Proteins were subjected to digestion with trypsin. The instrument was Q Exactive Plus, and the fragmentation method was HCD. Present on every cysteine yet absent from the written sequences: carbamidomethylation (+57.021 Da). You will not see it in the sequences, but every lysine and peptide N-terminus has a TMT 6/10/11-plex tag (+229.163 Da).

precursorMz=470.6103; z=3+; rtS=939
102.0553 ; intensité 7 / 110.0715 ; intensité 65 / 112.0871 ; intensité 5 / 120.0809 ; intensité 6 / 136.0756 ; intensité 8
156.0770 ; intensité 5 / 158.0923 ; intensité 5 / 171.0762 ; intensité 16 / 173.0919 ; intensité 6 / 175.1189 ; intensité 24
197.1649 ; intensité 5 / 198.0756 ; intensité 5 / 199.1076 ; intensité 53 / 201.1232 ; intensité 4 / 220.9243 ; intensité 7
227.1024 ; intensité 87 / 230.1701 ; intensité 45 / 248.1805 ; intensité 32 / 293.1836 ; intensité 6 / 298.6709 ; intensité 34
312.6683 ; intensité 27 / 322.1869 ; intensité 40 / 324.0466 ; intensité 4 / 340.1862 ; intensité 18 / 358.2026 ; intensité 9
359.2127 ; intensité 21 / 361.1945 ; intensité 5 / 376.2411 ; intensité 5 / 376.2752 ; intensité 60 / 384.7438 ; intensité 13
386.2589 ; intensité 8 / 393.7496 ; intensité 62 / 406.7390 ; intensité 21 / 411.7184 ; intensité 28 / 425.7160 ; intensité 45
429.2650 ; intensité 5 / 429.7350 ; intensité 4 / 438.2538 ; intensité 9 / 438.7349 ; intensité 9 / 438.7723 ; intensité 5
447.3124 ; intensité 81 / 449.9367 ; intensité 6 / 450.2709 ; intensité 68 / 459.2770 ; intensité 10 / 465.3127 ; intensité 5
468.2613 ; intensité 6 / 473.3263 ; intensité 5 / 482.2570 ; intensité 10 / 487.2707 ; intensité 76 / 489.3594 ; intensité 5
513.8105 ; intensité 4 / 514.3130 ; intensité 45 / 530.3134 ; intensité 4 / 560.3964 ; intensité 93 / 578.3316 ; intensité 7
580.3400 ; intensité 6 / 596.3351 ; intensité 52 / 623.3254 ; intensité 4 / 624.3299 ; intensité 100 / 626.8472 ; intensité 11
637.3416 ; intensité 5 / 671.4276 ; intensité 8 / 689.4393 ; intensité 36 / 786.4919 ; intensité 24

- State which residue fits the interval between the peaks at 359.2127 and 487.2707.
  Observed difference: 128.0580. Matching residue: glutamine (Q). Residue mass: 128.0586.

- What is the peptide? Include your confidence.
  EQHPELAK - 0.99

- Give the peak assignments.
  y1 376.2752; y2 447.3124; y3 560.3964; y4 689.4393; y5 786.4919; y5^2+ 393.7496; b1 359.2127; b2 487.2707; b3 624.3299; b3^2+ 312.6683; b4^2+ 361.1945; b5^2+ 425.7160; b6^2+ 482.2570; y4-H2O 671.4276; y5-H2O^2+ 384.7438; a2 459.2770; a3 596.3351; int(PE-CO) 199.1076; int(PE) 227.1024; int(PEL) 340.1862; Imm-E 102.0553; Imm-H 110.0715; cleaved tag 230.1701